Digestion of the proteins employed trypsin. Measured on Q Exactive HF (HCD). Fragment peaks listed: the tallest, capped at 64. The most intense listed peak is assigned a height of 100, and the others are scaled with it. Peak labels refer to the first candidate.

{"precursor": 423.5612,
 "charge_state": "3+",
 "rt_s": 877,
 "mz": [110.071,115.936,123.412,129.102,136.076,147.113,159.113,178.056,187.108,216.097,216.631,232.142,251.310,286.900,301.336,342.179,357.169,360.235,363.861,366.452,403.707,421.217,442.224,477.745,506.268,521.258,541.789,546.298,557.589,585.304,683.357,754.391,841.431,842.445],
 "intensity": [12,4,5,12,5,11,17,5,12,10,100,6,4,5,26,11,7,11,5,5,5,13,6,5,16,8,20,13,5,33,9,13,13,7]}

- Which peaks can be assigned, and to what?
    147.113 y1
  360.235 y3
  546.298 y5
  683.357 y6
  342.179 y6++
  754.391 y7
  841.431 y8
  421.217 y8++
  506.268 y10++
  541.789 y11++
  585.304 y12++
  187.108 b2
  129.102 y1-H2O
  159.113 a2
  216.097 int SAG
  110.071 imm. H

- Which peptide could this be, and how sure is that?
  {"VSAGLSAHADGRK": "confident"}

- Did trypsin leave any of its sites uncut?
  Yes, 1: after R12.

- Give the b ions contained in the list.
  b2.

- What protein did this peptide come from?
  Ectopic P granules protein 5 homolog (Epg5, Q80TA9), residues 2186 to 2198.